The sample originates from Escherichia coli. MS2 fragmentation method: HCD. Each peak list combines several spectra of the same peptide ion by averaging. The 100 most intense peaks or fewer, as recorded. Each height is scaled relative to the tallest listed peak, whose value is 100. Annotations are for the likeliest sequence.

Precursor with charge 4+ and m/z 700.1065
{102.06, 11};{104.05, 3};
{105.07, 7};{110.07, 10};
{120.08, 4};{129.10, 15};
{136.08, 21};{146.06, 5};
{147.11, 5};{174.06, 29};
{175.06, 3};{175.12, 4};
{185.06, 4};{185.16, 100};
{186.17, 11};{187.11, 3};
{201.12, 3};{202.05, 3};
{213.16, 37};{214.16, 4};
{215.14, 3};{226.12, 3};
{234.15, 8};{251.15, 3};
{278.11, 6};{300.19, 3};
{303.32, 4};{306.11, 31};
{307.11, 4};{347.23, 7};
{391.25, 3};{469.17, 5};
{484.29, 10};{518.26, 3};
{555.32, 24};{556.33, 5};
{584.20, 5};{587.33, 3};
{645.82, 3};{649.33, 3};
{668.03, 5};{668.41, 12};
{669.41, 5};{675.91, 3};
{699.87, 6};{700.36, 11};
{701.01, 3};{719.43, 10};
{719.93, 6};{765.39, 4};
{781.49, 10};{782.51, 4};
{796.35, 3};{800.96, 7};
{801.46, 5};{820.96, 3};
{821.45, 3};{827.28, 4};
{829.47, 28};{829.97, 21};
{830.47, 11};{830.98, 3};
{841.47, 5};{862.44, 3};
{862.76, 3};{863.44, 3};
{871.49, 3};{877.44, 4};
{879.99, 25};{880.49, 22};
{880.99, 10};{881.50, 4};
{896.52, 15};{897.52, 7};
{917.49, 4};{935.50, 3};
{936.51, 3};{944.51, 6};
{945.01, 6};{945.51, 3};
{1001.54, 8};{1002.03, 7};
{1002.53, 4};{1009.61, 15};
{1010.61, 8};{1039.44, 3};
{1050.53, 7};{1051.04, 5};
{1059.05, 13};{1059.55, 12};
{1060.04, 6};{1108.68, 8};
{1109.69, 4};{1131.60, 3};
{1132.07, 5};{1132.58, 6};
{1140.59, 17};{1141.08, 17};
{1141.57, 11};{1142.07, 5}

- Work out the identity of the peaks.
  m/z 102.06: E immonium
m/z 110.07: H immonium
m/z 129.10: y1-H2O
m/z 136.08: Y immonium
m/z 147.11: y1
m/z 185.16: a2
m/z 186.17: a2 iso1
m/z 187.11: int. VS
m/z 201.12: int. IS
m/z 213.16: b2
m/z 214.16: b2 iso1
m/z 234.15: y2
m/z 251.15: int. HI
m/z 278.11: int. SW(+31.99)-CO
m/z 300.19: b3
m/z 306.11: int. SW(+31.99)
m/z 307.11: int. SW(+31.99) iso1
m/z 347.23: y3
m/z 391.25: y7(2+)
m/z 469.17: int. SW(+31.99)Y
m/z 484.29: y4
m/z 518.26: b4
m/z 555.32: y5
m/z 556.33: y5 iso1
m/z 584.20: int. SW(+31.99)YD
m/z 668.03: y18(3+)
m/z 668.41: y6
m/z 669.41: y6 iso1
m/z 675.91: y12(2+)
m/z 719.43: y13(2+)
m/z 719.93: y13(2+) iso1
m/z 781.49: y7
m/z 782.51: y7 iso1
m/z 796.35: b6
m/z 800.96: y14(2+)
m/z 801.46: y14(2+) iso1
m/z 820.96: y15-NH3(2+)
m/z 821.45: y15-NH3(2+) iso1
m/z 829.47: y15(2+)
m/z 829.97: y15(2+) iso1
m/z 830.47: y15(2+) iso2
m/z 830.98: y15(2+) iso3
m/z 871.49: y16-NH3(2+)
m/z 879.99: y16(2+)
m/z 880.49: y16(2+) iso1
m/z 880.99: y16(2+) iso2
m/z 881.50: y16(2+) iso3
m/z 896.52: y8
m/z 897.52: y8 iso1
m/z 935.50: y17-H2O(2+)
m/z 944.51: y17(2+)
m/z 945.01: y17(2+) iso1
m/z 945.51: y17(2+) iso2
m/z 1001.54: y18(2+)
m/z 1002.03: y18(2+) iso1
m/z 1002.53: y18(2+) iso2
m/z 1009.61: y9
m/z 1010.61: y9 iso1
m/z 1039.44: b8
m/z 1050.53: y19-NH3(2+)
m/z 1051.04: y19-NH3(2+) iso1
m/z 1059.05: y19(2+)
m/z 1059.55: y19(2+) iso1
m/z 1060.04: y19(2+) iso2
m/z 1108.68: y10
m/z 1109.69: y10 iso1
m/z 1132.07: y20-NH3(2+)
m/z 1132.58: y20-NH3(2+) iso1
m/z 1140.59: y20(2+)
m/z 1141.08: y20(2+) iso1
m/z 1141.57: y20(2+) iso2
m/z 1142.07: y20(2+) iso3

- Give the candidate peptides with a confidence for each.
  * LVSW(+31.99)YDNETGYSNKVLDLIAHISK | almost certain, 99%

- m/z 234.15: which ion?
  m/z 234.15 represents y2, namely the last 2 residues (SK), charge 1+.

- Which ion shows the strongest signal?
  Peak m/z 185.16 -> a2: the first 2 residues (LV), charge 1+, minus CO.

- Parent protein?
  Glyceraldehyde-3-phosphate dehydrogenase A (gapA, P0A9B2), residues 308 to 331.